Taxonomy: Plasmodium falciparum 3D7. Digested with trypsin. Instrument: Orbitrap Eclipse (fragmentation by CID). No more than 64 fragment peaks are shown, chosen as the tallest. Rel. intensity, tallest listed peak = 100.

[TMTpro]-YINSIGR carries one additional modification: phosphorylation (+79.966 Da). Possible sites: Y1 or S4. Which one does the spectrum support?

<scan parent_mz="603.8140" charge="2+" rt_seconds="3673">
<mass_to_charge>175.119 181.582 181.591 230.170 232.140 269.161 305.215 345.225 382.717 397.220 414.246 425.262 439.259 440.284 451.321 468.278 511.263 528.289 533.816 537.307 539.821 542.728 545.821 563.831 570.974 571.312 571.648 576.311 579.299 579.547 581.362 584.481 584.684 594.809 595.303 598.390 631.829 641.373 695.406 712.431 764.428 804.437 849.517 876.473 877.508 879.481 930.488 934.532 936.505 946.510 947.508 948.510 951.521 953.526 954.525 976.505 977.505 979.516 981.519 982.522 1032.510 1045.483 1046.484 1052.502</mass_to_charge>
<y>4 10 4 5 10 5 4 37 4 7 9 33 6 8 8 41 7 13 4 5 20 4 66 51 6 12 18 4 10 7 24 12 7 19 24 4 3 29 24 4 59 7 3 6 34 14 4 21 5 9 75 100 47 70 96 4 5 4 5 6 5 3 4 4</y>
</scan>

The residue carrying it is S4: [TMTpro]-YINS[Phospho]IGR. The signal assigned to b1 at 468.278, b2 at 581.362 and b3 at 695.406 is compatible with S4 and not with Y1.

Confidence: 0.99
Ion assignments:
175.119	y1
232.140	y2
305.215	intact tag
345.225	y3
414.246	y4-98
440.284	a1
468.278	b1
528.289	y5-98
581.362	b2
594.809	prec-18^2
595.303	prec-17^2
641.373	y6-98
695.406	b3
764.428	b4-98
877.508	b5-98
934.532	b6-98
1032.510	b6